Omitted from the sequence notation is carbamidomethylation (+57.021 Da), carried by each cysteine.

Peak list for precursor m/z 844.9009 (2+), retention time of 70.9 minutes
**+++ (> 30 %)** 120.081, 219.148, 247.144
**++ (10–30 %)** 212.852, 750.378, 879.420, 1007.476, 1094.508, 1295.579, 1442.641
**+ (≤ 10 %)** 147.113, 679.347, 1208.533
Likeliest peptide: VFFSNSGAEANEAAFK
Reliability: 0.99
Mods: none
Formula: C76H109N19O25
Calculated mass: 1687.7842 Da
Precursor error: +1.8 ppm
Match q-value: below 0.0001
Residues the ladder does not order: V1-F2, S4-N5, G7-A8, N11-F15
Labelled peaks: {"immonium F": 120.081, "y1": 147.113, "a2": 219.148, "b2": 247.144, "y6": 679.347, "y7": 750.378, "y8": 879.420, "y10": 1007.476, "y11": 1094.508, "y13": 1295.579, "y14": 1442.641}

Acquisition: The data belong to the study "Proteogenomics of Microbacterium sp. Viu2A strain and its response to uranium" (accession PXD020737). The sample originates from Microbacterium sp. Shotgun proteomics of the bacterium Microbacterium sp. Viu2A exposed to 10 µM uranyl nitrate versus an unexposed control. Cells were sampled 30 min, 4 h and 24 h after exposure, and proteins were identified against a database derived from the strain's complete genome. The sample: strain: Viu2A. Digestion enzyme: trypsin. The instrument in this experiment was Q Exactive HF.